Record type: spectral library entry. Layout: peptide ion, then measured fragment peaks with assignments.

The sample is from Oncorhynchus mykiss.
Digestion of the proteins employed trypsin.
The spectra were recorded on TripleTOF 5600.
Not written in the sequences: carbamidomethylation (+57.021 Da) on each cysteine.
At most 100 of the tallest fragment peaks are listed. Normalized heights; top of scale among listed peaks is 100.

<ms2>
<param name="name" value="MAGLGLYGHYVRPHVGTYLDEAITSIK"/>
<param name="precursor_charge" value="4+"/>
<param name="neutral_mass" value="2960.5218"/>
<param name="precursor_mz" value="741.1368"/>
<mass_to_charge>203.084 221.085 228.133 235.125 242.152 245.076 260.106 260.199 271.179 281.052 284.160 299.174 313.224 316.110 341.017 345.197 347.232 348.228 355.077 358.150 384.260 391.200 412.257 415.039 429.197 443.233 448.278 500.266 521.216 525.285 561.365 562.355 613.320 614.337 632.398 667.334 670.357 691.324 698.364 711.363 748.371 761.438 762.418 769.415 776.386 790.399 829.907 848.423 857.943 861.430 876.469 883.437 886.449 893.451 900.471 901.808 914.490 921.479 933.481 946.488 979.476 979.997 989.552 1010.509 1012.482 1015.495 1032.534 1036.515 1083.526 1100.060 1136.052 1138.605 1152.597 1156.592 1165.582 1180.601 1187.635 1210.132 1253.654 1301.658 1310.661 1311.692 1403.677 1496.789 1572.788 1743.885 1828.903 1954.974 1972.997 1998.997 2062.098 2070.059 2128.059 2256.177 2331.137 2420.231 2589.337 2589.347 2759.445 2830.490</mass_to_charge>
<rel>64 16 36 12 10 17 100 35 12 74 12 21 31 24 40 25 40 11 14 25 20 11 13 14 16 10 97 16 11 10 17 11 21 10 50 10 10 14 14 11 13 47 14 10 18 16 11 21 11 11 86 11 14 10 11 10 10 12 10 12 10 11 26 12 12 11 14 11 11 39 19 12 17 19 14 11 11 31 12 12 31 20 10 10 11 12 28 10 11 47 24 13 20 39 11 32 27 17 34 79</rel>
<ann>"b2" "" "int(GLG)" "" "int(AGL)" "int(DE)" "b3" "y2" "" "" "" "int(AGLG)" "" "" "" "" "y3" "" "" "int(YGH)" "" "int(GLYG)" "" "" "int(LDEA)" "" "y4" "" "int(YGHY)" "b6-18" "y5" "" "" "" "y6" "" "" "" "" "" "" "y7" "" "" "" "" "" "" "" "" "y8" "" "" "" "y16^2+" "" "" "" "" "" "" "" "y9" "" "" "" "" "" "" "y19^2+" "" "" "y10" "" "b21^2+" "" "" "y21^2+" "y11" "b12-17" "y12" "" "" "" "" "" "" "b18-18" "b18" "" "y18" "" "" "y20" "" "" "" "y23" "y25" "y26"</ann>
</ms2>
Conf.: high